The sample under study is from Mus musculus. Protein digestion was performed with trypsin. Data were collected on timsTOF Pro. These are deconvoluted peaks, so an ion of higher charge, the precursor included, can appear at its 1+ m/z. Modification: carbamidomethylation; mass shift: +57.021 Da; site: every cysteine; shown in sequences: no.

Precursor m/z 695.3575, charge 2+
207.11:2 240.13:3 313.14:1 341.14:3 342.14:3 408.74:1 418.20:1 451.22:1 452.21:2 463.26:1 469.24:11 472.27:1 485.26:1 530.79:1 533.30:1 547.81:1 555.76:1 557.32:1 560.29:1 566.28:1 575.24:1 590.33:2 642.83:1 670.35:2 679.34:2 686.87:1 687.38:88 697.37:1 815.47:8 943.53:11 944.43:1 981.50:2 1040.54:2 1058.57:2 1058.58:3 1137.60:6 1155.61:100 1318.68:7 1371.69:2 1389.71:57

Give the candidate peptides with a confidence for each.
AYPDQKPGTSGLR - 99%

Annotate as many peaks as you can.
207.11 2 a2
240.13 3 n/a
313.14 1 n/a
341.14 3 n/a
342.14 3 n/a
408.74 1 n/a
418.20 1 n/a
451.22 1 n/a
452.21 2 n/a
463.26 1 y9-18(2+)
469.24 11 n/a
472.27 1 y9(2+)
485.26 1 n/a
530.79 1 n/a
533.30 1 y5
547.81 1 n/a
555.76 1 n/a
557.32 1 n/a
560.29 1 n/a
566.28 1 n/a
575.24 1 b5
590.33 2 y6
642.83 1 n/a
670.35 2 y7-17
679.34 2 n/a
686.87 1 n/a
687.38 88 y7
697.37 1 n/a
815.47 8 y8
943.53 11 y9
944.43 1 n/a
981.50 2 n/a
1040.54 2 y10-18
1058.57 2 y10
1058.58 3 n/a
1137.60 6 y11-18
1155.61 100 y11
1318.68 7 y12
1371.69 2 n/a
1389.71 57 parent

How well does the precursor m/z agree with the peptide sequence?
The expected m/z is 695.3597, making the error -3.1 ppm.